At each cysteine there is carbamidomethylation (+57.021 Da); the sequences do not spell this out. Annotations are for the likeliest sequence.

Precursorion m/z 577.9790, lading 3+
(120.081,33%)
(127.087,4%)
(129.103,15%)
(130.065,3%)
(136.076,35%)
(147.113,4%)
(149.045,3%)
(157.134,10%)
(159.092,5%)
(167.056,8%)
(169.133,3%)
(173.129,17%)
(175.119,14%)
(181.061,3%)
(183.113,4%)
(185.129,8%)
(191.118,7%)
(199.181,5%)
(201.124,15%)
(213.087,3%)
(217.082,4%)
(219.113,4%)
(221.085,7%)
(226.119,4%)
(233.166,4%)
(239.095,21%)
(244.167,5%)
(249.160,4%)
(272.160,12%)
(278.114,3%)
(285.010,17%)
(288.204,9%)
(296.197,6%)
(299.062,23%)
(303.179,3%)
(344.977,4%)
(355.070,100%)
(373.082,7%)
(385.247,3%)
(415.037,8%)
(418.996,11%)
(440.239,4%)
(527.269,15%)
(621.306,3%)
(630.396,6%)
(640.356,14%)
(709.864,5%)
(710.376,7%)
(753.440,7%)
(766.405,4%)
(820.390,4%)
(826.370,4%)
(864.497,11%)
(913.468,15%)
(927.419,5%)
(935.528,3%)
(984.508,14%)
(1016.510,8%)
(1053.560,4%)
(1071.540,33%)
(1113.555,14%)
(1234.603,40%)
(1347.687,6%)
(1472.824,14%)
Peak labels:
Y immonium 136.076
a2 173.129
y1 175.119
b2-H2O 183.113
b2 201.124
internal SLA 272.160
b3-H2O 296.197
y2 303.179
b4 385.247
y3 440.239
y4 527.269
y5 640.356
y12(2+) 709.864
y6 753.440
y13(2+) 766.405
y7 913.468
y8 984.508
y9 1071.540
y10 1234.603
y11 1347.687
Possible identities: {"ISLAIYSACLLSHQR": "99%"}
Theoretical neutral mass: 1730.9138 Da | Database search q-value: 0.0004 | Taxon: Enterobacter cloacae | Measured neutral mass: 1730.915 Da

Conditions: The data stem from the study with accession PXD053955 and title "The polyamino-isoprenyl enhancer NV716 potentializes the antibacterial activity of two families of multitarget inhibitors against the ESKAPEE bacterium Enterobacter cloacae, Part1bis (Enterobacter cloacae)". The material is from Enterobacter cloacae. Sample conditions: strain: ATCC 23355; material: cell lysate; extract: streptavidin enrichment of click-labelled proteins. The sample was digested using trypsin. Spectra from Q Exactive Plus. The software merged each recognised isotope cluster into one peak at charge 1.